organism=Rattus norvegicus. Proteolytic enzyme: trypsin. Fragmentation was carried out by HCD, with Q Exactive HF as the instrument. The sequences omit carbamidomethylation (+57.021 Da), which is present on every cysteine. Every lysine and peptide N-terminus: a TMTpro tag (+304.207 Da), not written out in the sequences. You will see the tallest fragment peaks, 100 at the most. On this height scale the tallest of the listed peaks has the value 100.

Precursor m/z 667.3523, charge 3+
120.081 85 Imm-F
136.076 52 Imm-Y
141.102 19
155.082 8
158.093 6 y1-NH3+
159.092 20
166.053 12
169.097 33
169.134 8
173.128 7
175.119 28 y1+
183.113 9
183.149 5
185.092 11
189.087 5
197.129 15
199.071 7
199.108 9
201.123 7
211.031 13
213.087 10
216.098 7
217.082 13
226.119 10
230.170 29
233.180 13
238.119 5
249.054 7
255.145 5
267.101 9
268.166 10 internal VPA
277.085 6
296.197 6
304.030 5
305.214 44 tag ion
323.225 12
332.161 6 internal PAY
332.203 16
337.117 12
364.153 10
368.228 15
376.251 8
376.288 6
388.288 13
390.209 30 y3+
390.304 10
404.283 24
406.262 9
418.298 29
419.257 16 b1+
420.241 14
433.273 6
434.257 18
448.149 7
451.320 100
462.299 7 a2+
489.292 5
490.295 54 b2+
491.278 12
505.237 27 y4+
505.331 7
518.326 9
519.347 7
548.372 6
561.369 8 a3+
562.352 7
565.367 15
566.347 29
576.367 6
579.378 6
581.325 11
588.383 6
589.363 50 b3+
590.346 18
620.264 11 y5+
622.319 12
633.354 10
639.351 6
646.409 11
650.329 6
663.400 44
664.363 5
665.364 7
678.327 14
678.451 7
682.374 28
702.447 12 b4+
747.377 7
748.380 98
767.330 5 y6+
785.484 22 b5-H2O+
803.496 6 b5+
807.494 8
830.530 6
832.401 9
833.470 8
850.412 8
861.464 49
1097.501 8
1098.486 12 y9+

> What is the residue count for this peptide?
15 amino acid residues.

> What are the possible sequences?
NAVITVPAYFN[Deamidated]DSQR
How sure: 0.99